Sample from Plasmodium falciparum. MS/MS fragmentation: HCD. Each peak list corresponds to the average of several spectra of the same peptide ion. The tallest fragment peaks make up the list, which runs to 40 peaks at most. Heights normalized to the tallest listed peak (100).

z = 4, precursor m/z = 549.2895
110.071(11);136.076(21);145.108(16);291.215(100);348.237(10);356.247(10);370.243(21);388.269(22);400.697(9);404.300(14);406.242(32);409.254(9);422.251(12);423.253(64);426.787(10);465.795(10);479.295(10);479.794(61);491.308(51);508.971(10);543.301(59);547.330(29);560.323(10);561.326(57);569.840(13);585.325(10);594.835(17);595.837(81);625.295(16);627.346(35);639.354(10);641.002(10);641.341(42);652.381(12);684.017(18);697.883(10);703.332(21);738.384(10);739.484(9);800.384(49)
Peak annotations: y1 at 291.215, b5^2+ at 423.253, b6^2+ at 479.794, y3 at 543.301, b7^2+ at 561.326, y5 at 800.384, b8^2+ at 641.341, y2 at 406.242, imm(Y) at 136.076, y4 at 703.332, cleaved tag at 145.108, imm(H) at 110.071, y13^3+ at 641.002, b9^2+ at 697.883, y5^2+ at 400.697
Putative IDs:
1. [iTRAQ4plex]-ELK[iTRAQ4plex]GELYC[Carbamidomethyl]LPC[Carbamidomethyl]HDK[iTRAQ4plex] (prob. 0.99)
Elemental formula: C88[13C]9H156N23[15N]3O27S2
Intensity explained: 55%
Bonds covered: 10 of 13
Order taken from the database: L2-E5